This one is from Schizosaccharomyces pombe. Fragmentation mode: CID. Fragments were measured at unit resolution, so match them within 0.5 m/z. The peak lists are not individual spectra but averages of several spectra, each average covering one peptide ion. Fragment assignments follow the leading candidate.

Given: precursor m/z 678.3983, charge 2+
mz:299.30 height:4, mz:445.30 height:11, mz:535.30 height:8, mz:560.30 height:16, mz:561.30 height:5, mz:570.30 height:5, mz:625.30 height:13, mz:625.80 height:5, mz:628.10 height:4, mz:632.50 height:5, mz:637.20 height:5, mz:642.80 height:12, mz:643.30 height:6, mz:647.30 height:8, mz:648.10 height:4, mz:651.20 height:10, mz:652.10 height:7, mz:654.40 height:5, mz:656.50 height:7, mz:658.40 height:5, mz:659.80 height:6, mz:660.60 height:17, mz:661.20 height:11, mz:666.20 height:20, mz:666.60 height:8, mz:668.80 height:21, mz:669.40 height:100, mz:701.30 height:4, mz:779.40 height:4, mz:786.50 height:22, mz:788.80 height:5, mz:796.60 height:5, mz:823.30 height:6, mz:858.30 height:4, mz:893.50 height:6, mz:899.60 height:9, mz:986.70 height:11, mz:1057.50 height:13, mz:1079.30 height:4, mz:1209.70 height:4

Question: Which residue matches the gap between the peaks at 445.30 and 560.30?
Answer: The spacing comes out at 115.00. That corresponds to aspartate (D), residue mass 115.03.

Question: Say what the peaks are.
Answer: b3 at 299.30, y4 at 445.30, y5 at 560.30, y5 13C at 561.30, b6 at 570.30, y6-17 at 656.50, prec-18^2 at 669.40, b8-17 at 779.40, y7 at 786.50, b8 at 796.60, b9-18 at 893.50, y8 at 899.60, y9 at 986.70, y10 at 1057.50

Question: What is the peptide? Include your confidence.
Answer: QGIASLLLDNALK - 99%

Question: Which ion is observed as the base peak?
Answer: That peak, m/z 669.40, is prec-18^2: the whole peptide after loss of water.

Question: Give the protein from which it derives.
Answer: N-acetyltransferase eso1 (eso1, O42917), residues 812 to 824.

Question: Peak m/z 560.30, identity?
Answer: The identity of the m/z 560.30 peak is y5: the last 5 residues (DNALK), charge 1+.

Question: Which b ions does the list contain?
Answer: b3, b6 and b8.